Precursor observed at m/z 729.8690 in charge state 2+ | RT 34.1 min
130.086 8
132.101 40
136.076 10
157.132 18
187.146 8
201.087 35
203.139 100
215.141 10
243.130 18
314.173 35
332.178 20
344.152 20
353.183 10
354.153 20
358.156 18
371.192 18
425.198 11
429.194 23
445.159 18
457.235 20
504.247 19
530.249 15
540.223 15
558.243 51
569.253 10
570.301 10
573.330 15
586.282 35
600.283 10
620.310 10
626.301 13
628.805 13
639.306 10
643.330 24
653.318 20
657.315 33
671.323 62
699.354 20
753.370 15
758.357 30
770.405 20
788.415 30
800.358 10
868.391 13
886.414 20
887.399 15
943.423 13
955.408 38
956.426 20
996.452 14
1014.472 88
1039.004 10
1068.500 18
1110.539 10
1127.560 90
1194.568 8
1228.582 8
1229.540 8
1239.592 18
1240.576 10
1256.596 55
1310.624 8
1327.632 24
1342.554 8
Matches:
- AELDEISQQLEAI - 99%
Chemical formula: C62H103N15O25 | Precursor mass error: -1.0 ppm | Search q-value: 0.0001 | Neutral mass: 1457.723 Da | Residues the ladder does not order: A1-E2
Annotated peaks:
130.086 8 none
132.101 40 y1
136.076 10 none
157.132 18 none
187.146 8 none
201.087 35 b2
203.139 100 y2
215.141 10 none
243.130 18 none
314.173 35 b3
332.178 20 y3
344.152 20 none
353.183 10 internal-QLE-H2O
354.153 20 none
358.156 18 none
371.192 18 internal-QLE
425.198 11 none
429.194 23 b4
445.159 18 none
457.235 20 none
504.247 19 none
530.249 15 a5
540.223 15 b5-H2O
558.243 51 b5
569.253 10 none
570.301 10 none
573.330 15 y5
586.282 35 none
600.283 10 none
620.310 10 none
626.301 13 none
628.805 13 none
639.306 10 none
643.330 24 a6
653.318 20 b6-H2O
657.315 33 none
671.323 62 b6
699.354 20 none
753.370 15 none
758.357 30 b7
770.405 20 y7-H2O
788.415 30 y7
800.358 10 none
868.391 13 b8-H2O
886.414 20 b8
887.399 15 none
943.423 13 none
955.408 38 none
956.426 20 none
996.452 14 b9-H2O
1014.472 88 b9
1039.004 10 none
1068.500 18 none
1110.539 10 b10-NH3
1127.560 90 b10
1194.568 8 none
1228.582 8 none
1229.540 8 none
1239.592 18 b11-NH3
1240.576 10 none
1256.596 55 b11
1310.624 8 b12-NH3
1327.632 24 b12
1342.554 8 none

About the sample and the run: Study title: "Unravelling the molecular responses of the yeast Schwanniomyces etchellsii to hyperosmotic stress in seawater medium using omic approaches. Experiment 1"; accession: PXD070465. Experimental condition: organism: Schwanniomyces etchellsii; strain: CECT 11406; material: yeast cells. The digestion used trypsin. MS instrument: TripleTOF 6600+.